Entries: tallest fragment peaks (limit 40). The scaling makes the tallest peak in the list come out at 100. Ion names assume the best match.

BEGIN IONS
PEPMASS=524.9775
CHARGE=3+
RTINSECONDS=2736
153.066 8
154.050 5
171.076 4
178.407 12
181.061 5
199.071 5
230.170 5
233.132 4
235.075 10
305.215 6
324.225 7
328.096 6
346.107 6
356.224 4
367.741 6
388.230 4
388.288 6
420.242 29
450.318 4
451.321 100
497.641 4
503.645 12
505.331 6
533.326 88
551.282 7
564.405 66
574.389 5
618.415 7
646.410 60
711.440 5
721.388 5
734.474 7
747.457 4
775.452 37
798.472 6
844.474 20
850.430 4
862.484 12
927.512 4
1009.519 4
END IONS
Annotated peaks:
- int SM(ox), 235.075
- whole tag, 305.215
- y3-CH4SO^2, 324.225
- y3^2, 356.224
- b1, 420.242
- y1, 451.321
- parent-CH4SO^3, 503.645
- a2, 505.331
- b2, 533.326
- y2, 564.405
- a3, 618.415
- b3, 646.410
- y3, 711.440
- y4-CH4SO, 734.474
- a4, 747.457
- b4, 775.452
- y4, 798.472
- b5-H2O, 844.474
- b5, 862.484
- y5, 927.512
- b6, 1009.519
Candidate: (tmtpro)-DLIESM(ox)LK(tmtpro)
Confidence in the match: firm, 99%
Modifications: a TMTpro tag on the N-terminus, oxidation on M6 and a TMTpro tag on K8
Calculated mass: 1571.9090 Da
Error: +1.1 ppm
Matched intensity: 82%
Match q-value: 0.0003
Source protein: L-lactate dehydrogenase B chain (LDHB, P07195)
Organism: Homo sapiens

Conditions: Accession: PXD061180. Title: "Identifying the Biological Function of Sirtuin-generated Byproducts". The sample is from Homo sapiens. Experimental condition: strain: HCT116; material: cell lysate; extract: soluble fraction after 48-58 °C heat gradient; multiplexed treatments: water control, O-acetyl-ADP-ribose, ADP-ribose, nicotinamide, NAD, AMP (1 mM each). The peptides result from digestion with trypsin. Data were collected with HCD fragmentation on Orbitrap Fusion Lumos.